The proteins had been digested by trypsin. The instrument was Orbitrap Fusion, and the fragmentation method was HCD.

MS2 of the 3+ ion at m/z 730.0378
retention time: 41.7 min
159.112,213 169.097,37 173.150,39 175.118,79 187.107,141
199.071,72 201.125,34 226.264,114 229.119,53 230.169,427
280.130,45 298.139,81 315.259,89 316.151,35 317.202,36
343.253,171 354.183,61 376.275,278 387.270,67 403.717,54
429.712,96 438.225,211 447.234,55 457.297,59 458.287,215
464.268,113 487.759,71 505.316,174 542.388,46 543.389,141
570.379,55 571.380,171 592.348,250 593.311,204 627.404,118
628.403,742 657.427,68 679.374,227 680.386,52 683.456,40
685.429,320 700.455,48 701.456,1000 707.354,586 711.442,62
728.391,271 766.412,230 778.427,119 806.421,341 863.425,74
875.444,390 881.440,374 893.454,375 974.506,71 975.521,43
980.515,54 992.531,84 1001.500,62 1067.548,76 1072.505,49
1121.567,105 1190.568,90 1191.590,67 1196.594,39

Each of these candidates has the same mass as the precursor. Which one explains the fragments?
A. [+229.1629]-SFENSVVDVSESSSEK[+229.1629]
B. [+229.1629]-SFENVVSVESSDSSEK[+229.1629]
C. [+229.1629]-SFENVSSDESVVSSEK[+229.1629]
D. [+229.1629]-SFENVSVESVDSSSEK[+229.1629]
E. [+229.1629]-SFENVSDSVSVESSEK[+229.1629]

The answer is D.

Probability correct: 99%
Assigned peaks: b4 (707.354), whole tag (230.169), b6-H2O (875.444), b6 (893.454), y6 (881.440), b5 (806.421), y1 (376.275), y3 (592.348), y5 (766.412), y4 (679.374), internal VS-CO (159.112), b3 (593.311), y2 (505.316), internal VS (187.107), a5 (778.427), b2 (464.268), b8 (1121.567), b7 (992.531), internal SVE-H2O (298.139), y8 (1067.548), y6-H2O (863.425), b7-H2O (974.506), y7 (980.515), internal VE (229.119), internal VS-H2O (169.097), b1 (317.202), internal SVE (316.151), internal VE-CO (201.125)